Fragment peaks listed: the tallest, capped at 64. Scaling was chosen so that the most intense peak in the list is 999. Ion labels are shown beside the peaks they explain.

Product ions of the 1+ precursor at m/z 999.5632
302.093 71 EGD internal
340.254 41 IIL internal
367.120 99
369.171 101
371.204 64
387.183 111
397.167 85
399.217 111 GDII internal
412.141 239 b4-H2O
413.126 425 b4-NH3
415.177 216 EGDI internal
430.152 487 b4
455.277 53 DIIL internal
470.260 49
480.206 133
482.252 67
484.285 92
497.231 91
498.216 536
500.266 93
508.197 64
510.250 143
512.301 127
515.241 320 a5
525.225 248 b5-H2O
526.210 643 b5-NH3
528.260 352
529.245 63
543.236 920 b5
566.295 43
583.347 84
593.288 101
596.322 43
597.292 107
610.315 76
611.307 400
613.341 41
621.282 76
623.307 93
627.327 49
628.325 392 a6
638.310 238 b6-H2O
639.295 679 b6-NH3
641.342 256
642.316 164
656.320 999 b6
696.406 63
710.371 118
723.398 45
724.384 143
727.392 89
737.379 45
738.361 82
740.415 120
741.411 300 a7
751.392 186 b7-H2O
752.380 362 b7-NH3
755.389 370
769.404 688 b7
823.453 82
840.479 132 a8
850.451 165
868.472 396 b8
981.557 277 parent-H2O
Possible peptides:
  QEGDIILVL | almost certain, 99%
Calculated mass: 998.5648 Da; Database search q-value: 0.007; Neutral mass: 998.556 Da

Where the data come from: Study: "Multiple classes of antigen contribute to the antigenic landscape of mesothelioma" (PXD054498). Species: Homo sapiens. Conditions of this sample: material: pleural effusion cells; clinical group: epithelioid malignant pleural mesothelioma; extract: HLA class I peptides (W6/32 immunoprecipitation). The workflow contained no protease digestion step. Analysis was carried out on Bruker Daltonics timsTOF series.